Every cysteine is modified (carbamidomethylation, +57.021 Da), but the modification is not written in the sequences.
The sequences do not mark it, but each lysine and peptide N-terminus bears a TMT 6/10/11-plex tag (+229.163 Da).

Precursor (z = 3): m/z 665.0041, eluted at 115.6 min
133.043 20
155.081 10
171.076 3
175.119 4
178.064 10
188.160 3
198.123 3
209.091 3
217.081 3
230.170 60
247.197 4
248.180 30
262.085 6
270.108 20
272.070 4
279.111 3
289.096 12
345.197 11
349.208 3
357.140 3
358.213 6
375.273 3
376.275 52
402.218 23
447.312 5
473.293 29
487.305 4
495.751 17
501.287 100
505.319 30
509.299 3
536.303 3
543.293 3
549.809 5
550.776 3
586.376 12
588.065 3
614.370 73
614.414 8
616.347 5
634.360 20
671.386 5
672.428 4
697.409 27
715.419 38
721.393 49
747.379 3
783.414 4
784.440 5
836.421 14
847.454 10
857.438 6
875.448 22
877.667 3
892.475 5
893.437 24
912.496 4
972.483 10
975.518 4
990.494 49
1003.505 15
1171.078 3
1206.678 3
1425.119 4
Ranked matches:
* DGVITCQPGDSEEK (firm)
Mods: only the fixed ones | Elemental formula: C77[13C]8H139N19[15N]2O31S | Precursor mass error: +1.5 ppm | Explained intensity: 84% | Bond coverage: 13 of 13 | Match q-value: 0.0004 | Protein: Protein furry homolog (FRY, Q5TBA9) | Position in protein: 2810-2823 | Species: Homo sapiens | Precursor neutral mass: 1991.990 Da | Stretches of unproven order: none
Labelled peaks:
376.28 → y(1)
505.32 → y(2)
634.36 → y(3)
721.39 → y(4)
836.42 → y(5)
893.44 → y(6)
990.49 → y(7)
495.75 → y(7)^2
345.20 → b(1)
402.22 → b(2)
501.29 → b(3)
614.37 → b(4)
715.42 → b(5)
875.45 → b(6)
1003.51 → b(7)
487.31 → y(2)-18
616.35 → y(3)-18
972.48 → y(7)-18
550.78 → y(8)-18^2
697.41 → b(5)-18
857.44 → b(6)-18
473.29 → a(3)
586.38 → a(4)
847.45 → a(6)
975.52 → a(7)
155.08 → int. PG
217.08 → int. SE
262.09 → int. TC
270.11 → int. PGD
289.10 → int. CQ
357.14 → int. PGDS
133.04 → imm C(cam)
230.17 → whole tag

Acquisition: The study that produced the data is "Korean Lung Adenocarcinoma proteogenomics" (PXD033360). Sampled organism(s): Homo sapiens. Proteins were cut into peptides with trypsin. Tandem mass spectra were obtained on Q Exactive by means of HCD fragmentation.